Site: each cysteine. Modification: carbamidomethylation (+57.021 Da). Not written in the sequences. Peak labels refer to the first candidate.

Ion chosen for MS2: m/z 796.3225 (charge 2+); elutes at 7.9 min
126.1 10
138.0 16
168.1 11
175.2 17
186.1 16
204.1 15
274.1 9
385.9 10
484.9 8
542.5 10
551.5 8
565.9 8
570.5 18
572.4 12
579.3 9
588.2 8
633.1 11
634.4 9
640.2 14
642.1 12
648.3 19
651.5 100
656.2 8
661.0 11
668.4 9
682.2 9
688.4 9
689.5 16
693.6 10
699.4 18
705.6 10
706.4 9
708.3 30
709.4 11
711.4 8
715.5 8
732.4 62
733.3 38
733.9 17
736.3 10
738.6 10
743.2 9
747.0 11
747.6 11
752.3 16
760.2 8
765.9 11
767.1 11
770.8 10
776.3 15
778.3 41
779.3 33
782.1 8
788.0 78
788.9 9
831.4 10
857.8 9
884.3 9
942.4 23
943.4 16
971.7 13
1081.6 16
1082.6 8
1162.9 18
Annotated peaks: 175.2: y1, 551.5: y9++, 633.1: b6-NH3, 708.3: y6, 709.4: y6 iso1, 732.4: y12++, 884.3: b8, 942.4: y8, 943.4: y8 iso1
Proposed sequence: GASCNCPHPYTGDR (prob. 99%)
Modified residues: only the fixed ones | Cleavages seen: 5 of 13 | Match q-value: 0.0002 | From protein: Protocadherin Fat 2 (FAT2, Q9NYQ8) | Order not shown by the fragments: G1-A2, S3-N5, P7-H8, P9-D13

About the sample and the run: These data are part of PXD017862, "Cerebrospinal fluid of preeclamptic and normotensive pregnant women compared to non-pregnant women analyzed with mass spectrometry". The analysed material came from Homo sapiens. Experimental condition: material: cerebrospinal fluid; clinical group: preeclampsia. Enzymatic digestion was performed using trypsin. Acquisition was done on Orbitrap Fusion Lumos. Fragment tolerance: 0.5 m/z.